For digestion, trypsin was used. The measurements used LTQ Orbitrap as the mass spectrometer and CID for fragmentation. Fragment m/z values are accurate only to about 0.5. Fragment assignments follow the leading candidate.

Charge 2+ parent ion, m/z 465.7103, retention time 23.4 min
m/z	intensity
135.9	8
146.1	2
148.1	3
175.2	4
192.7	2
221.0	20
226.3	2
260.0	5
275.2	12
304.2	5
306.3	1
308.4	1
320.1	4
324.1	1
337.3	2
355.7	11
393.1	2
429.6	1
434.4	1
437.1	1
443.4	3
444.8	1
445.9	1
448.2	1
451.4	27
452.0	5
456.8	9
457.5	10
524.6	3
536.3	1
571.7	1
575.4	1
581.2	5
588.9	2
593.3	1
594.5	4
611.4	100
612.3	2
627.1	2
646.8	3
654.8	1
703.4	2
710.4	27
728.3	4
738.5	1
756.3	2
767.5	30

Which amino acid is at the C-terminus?
R, that is, arginine.

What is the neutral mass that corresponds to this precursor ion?
929.406 Da, found by subtracting 1.00728 from the m/z and multiplying the difference by 2.

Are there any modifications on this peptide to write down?
Yes, it has carbamidomethylation on C4.

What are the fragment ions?
611.4: y4 | 767.5: y6 | 451.4: y3 | 710.4: y5 | 221.0: b2 | 355.7: y5^2 | 456.8: p-H2O^2 | 304.2: y2 | 728.3: a6 | 320.1: b3 | 175.2: y1 | 756.3: b6 | 612.3: y4+i

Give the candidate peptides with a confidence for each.
YGVC[+57.0215]FER
Chance of being right: 99%

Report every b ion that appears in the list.
b2, b3 and b6.

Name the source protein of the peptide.
pyridoxal kinase (pdxK, A0A1F2PF24, Acetobacterium wieringae), residues 266 to 272 (shared; other genes: 2).